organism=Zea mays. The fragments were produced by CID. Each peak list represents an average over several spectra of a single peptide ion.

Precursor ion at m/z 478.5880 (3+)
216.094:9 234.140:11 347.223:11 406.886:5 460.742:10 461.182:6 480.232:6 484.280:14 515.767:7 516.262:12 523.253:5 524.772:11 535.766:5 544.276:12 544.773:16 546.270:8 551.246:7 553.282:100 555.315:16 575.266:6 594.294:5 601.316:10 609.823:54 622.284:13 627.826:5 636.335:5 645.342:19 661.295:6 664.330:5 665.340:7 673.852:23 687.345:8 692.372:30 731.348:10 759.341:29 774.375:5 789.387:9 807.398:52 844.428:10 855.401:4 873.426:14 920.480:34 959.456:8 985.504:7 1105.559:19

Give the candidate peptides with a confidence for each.
  SGAIGQIDHAHISK, near certain, 99%

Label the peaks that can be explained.
234.140 [y2]; 347.223 [y3]; 484.280 [y4]; 555.315 [y5]; 692.372 [y6]; 807.398 [y7]; 920.480 [y8]; 460.742 [y8(2+)]; 524.772 [y9(2+)]; 1105.559 [y10]; 553.282 [y10(2+)]; 609.823 [y11(2+)]; 406.886 [y11(3+)]; 645.342 [y12(2+)]; 673.852 [y13(2+)]; 216.094 [b3]; 789.387 [y7-H2O]; 515.767 [y9-H2O(2+)]; 516.262 [y9-NH3(2+)]; 544.773 [y10-NH3(2+)]; 601.316 [y11-NH3(2+)]; 636.335 [y12-H2O(2+)]; 665.340 [y13-NH3(2+)]; 461.182 [int DHAH]